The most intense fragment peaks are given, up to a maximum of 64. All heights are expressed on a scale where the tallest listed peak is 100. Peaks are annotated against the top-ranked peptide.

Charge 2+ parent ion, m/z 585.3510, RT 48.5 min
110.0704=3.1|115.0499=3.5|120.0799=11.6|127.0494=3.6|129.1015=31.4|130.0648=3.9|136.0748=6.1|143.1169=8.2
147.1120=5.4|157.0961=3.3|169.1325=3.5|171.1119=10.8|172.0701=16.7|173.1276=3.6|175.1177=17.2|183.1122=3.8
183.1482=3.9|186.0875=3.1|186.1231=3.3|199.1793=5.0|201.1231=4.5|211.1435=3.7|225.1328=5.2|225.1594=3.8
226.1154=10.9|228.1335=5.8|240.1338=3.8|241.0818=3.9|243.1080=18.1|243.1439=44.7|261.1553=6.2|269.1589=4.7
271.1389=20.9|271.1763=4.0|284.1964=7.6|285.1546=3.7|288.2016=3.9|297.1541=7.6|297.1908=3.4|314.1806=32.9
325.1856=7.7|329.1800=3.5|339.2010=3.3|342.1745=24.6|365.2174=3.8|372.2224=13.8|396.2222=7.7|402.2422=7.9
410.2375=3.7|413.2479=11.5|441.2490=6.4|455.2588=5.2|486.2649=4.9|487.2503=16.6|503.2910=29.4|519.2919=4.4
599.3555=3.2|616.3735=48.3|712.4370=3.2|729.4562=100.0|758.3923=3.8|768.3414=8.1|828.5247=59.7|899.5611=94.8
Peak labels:
mz,ion
175.1177,y1 +R
288.2016,y2 +L
402.2422,y3 +N
503.2910,y4 +T
616.3735,y5 +L
729.4562,y6 +L
828.5247,y7 +V
899.5611,y8 +A
115.0499,b2 +GG
172.0701,b3 +G
271.1389,b4 +V
342.1745,b5 +A
271.1763,y2-NH3
486.2649,y4-NH3
712.4370,y6-NH3
243.1439,a4
314.1806,a5
129.1015,GV-CO internal
143.1169,VA-CO internal
157.0961,GV internal
171.1119,VA internal
228.1335,NL internal
284.1964,AVL internal
285.1546,GGVA internal
329.1800,LTN internal
Likeliest peptide: GGGVAVLLTNLR [99%]
Molecular formula: C51H92N16O15
Explained intensity: 72%
Cleavages seen: 10 of 11
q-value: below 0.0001
Observed mass: 1168.687 Da
Order not fixed by the main ion series: none

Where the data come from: Proteolysis was carried out with trypsin. Which instrument and fragmentation? Orbitrap Exploris 480 and HCD.